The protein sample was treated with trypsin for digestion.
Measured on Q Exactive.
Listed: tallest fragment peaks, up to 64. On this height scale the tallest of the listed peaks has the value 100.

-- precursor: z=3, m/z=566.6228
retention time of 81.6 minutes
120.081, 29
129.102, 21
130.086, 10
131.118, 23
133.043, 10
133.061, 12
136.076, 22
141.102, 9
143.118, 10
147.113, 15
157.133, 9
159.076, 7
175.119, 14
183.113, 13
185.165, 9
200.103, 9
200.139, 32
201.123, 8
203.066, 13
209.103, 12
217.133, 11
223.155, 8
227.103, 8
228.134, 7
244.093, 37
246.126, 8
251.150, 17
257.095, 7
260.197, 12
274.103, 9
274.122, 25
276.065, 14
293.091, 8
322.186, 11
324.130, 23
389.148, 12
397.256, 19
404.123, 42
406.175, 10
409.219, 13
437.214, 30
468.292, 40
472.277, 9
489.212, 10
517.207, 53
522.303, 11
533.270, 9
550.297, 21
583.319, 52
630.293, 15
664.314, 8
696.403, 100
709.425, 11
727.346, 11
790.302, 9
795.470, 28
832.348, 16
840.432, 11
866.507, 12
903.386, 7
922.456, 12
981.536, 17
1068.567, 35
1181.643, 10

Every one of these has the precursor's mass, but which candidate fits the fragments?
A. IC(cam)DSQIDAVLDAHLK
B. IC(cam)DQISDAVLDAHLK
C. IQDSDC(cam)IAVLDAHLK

B; IC(cam)DQISDAVLDAHLK. Compare the matched b and y ions: 13 for A, 17 for B and 10 for C.

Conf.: 99%
Assignments: 696.403 (y(6)) | 517.207 (b(4)) | 583.319 (y(5)) | 404.123 (C(cam)DQ internal) | 468.292 (y(4)) | 244.093 (DQ internal) | 1068.567 (y(10)) | 437.214 (LDAH internal) | 795.470 (y(7)) | 274.122 (b(2)) | 324.130 (DAH internal) | 129.102 (y(1)-H2O) | 397.256 (y(3)) | 981.536 (y(9)) | 251.150 (HL internal) | 832.348 (b(7)) | 630.293 (b(5)) | 147.113 (y(1)) | 276.065 (C(cam)D internal) | 203.066 (SD internal) | 183.113 (IS-H2O internal) | 209.103 (AH internal) | 389.148 (b(3)) | 866.507 (y(8)) | 260.197 (y(2)) | 322.186 (AHL internal) | 130.086 (y(1)-NH3) | 1181.643 (y(11)) | 133.043 (immonium C(cam)) | 489.212 (a(4)) | 274.103 (SDA internal) | 223.155 (HL-CO internal) | 246.126 (a(2)) | 201.123 (IS internal) | 903.386 (b(8))